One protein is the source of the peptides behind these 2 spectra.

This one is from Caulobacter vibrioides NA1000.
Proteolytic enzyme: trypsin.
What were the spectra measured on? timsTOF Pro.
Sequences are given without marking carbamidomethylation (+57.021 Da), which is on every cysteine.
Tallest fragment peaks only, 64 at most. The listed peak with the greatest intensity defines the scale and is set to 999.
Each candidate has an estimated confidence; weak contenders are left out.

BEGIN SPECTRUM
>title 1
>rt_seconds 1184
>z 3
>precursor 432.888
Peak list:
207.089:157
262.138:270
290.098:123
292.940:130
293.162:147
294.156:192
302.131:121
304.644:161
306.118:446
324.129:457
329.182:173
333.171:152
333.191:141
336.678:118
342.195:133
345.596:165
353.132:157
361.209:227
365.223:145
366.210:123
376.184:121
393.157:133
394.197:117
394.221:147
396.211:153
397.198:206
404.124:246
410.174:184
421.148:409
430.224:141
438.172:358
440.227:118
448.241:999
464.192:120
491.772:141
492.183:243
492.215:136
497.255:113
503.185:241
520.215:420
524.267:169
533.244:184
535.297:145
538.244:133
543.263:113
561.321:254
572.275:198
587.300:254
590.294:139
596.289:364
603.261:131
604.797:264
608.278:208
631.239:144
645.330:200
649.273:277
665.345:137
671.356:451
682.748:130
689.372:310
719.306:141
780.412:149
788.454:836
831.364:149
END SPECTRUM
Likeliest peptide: ANEGHVQISVDK
Chance of being right: 99%
Annotation:
y2 262.138
y3 361.209
y4 448.241
y5 561.321
y7 788.454
y9 2+ 491.772
b6 608.278
b6 2+ 304.644
y4-H2O 430.224
y6-NH3 2+ 336.678
y11-NH3 2+ 604.797
b5-NH3 492.183
b7-NH3 719.306
int GHV 294.156
int EGH-H2O 306.118
int EGH 324.129
int QIS 329.182
int NEGH 438.172

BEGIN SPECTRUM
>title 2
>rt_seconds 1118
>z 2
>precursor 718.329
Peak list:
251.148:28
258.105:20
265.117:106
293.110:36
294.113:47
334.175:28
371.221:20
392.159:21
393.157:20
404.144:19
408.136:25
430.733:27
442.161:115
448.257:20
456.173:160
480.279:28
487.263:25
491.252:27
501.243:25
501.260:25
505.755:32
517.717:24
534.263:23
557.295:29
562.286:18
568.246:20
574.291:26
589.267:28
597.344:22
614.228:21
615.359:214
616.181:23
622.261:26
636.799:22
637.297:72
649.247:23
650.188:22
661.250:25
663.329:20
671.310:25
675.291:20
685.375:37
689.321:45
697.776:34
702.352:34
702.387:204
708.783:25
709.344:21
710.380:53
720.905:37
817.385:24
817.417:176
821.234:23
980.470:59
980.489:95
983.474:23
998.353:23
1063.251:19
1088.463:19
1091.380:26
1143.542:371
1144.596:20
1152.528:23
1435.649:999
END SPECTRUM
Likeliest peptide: YEYYDSPASGRK
Chance of being right: 99%
Annotation:
y6 615.359
y7 702.387
y8 817.417
y9 980.489
y10 1143.542
y11 2+ 636.799
b2 293.110
b3 456.173
y6-H2O 597.344
y7-NH3 685.375
a2 265.117
p 1435.649
int YYD 442.161

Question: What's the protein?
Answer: Peptidase, M14 family (CCNA_00313, A0A0H3C5L8).

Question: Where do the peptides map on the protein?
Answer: YEYYDSPASGRK (389-400), ANEGHVQISVDK (477-488).

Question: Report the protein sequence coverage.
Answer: 4% (24 of 609 residues).